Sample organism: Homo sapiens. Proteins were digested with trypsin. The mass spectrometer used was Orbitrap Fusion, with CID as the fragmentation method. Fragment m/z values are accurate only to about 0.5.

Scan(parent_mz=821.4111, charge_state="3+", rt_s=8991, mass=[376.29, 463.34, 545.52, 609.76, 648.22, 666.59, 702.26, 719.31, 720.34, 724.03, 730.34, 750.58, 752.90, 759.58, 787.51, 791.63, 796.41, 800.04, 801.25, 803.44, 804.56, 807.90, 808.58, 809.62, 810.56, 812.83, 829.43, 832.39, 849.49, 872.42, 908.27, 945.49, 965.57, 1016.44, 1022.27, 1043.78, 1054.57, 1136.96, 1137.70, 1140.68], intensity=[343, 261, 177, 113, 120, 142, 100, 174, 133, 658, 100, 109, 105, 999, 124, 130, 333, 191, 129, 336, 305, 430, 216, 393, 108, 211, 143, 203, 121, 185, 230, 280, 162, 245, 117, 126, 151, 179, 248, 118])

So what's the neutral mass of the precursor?
2461.211 Da [(m/z − 1.00728) × 3].

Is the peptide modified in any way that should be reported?
Yes, report acetylation on the N-terminus, oxidation on M1 and a TMT 6/10/11-plex tag on K20.

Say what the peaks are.
y_1 +K[+229.1629] = 376.29 | y_2 +S = 463.34 | y_8++ = 545.52 | y_10++ +LE = 666.59 | y_11++ +D = 724.03 | y_12++ +A = 759.58 | y_14++ +LL = 872.42 | y_15++ +A = 908.27 | y_16++ +D = 965.57 | y_17++ +L = 1022.27 | b_5 = 648.22 | b_6 +A = 719.31 | b_7 +L = 832.39 | b_8 +L = 945.49 | b_9 +A = 1016.44 | y_12-H2O++ = 750.58

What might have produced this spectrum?
[+42.0106]-M[+15.9949]DDLDALLADLESTTSHISK[+229.1629] (near certain, 99%)